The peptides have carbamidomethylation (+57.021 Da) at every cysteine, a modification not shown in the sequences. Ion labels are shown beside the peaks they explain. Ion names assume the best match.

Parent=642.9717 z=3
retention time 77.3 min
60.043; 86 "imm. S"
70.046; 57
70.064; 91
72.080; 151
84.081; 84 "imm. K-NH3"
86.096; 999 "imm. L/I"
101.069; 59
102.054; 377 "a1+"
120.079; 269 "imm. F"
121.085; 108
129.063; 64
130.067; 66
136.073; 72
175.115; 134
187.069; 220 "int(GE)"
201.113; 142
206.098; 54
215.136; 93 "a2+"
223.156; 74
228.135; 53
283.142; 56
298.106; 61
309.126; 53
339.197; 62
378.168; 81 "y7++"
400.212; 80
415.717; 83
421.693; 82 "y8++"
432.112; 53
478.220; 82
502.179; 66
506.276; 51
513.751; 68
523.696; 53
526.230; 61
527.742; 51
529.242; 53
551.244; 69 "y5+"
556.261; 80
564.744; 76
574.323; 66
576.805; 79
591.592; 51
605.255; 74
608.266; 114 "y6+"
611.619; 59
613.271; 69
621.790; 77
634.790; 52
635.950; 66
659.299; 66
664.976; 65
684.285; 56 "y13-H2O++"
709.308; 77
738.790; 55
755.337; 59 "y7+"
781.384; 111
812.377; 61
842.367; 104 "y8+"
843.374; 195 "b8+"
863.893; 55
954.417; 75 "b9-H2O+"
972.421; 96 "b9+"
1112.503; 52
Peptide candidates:
* EIGEIDADEISFGGMTDK - 90%
Intensity explained: 48%
Backbone bonds with an ion: 6 of 17
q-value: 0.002
Order not fixed by the main ion series: E1-D8, G14-K18

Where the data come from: Species of origin: Haloferax mediterranei ATCC 33500. Recorded for this sample: strain: R-4 (ATCC 33500); material: membrane fraction (detergent micelles); genotype: wild type; treatment: anaerobic with 50 mM nitrate (denitrifying); time: 6 days anaerobic incubation; medium: 20% salt water with 0.5% yeast extract; extract: Triton X-100 solubilised membrane proteins; method: reversed-phase peptide LC, positive ESI QTOF, Auto MS/MS. Protease: trypsin. Fragmented using CID.